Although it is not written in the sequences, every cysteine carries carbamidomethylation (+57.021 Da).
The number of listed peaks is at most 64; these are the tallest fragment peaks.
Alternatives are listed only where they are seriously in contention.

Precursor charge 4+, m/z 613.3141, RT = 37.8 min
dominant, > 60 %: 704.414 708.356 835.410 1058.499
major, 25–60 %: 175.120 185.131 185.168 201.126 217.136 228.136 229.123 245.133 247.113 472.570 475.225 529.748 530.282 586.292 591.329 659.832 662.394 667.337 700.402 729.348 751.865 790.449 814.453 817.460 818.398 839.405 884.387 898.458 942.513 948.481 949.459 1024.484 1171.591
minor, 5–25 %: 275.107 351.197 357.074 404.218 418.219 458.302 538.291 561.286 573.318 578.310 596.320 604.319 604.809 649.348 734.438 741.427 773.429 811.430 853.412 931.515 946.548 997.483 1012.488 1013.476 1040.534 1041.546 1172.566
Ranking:
1. QQHALAGEISPFLCSGSHQVQR 99%
Theoretical neutral mass: 2449.1921 Da | Error: +14.4 ppm | Intensity explained: 36% | Bond coverage: 11 of 21 | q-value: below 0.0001 | From protein: Transformation/transcription domain-associated protein (TRRAP, Q9Y4A5) | Protein positions: 2644-2665 | Species: Homo sapiens | Precursor neutral mass: 2449.227 Da
Annotated peaks:
* 708.356 = y12++
* 835.410 = b8
* 1058.499 = y9
* 472.570 = y12+++
* 818.398 = b8-NH3
* 586.292 = y10++
* 751.865 = y13++
* 898.458 = y8
* 659.832 = y11++
* 948.481 = b9
* 175.120 = y1
* 1171.591 = y10
* 529.748 = y9++
* 811.430 = y7
* 561.286 = b5-NH3
* 578.310 = b5
* 649.348 = b6

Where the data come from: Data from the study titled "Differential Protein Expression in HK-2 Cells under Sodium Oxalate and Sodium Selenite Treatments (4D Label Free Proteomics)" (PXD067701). Sample: Homo sapiens. Human proximal tubular HK-2 cells were exposed to sodium oxalate (with sodium selenite also studied) to investigate oxalate-induced injury and ferroptosis by label-free proteomics. These runs hold untreated HK-2 cells and sodium oxalate-treated cells, three replicates each. The sample: strain: HK-2; material: cells. Proteolytic enzyme: trypsin. Precursors were fragmented using HCD; instrument: Q Exactive.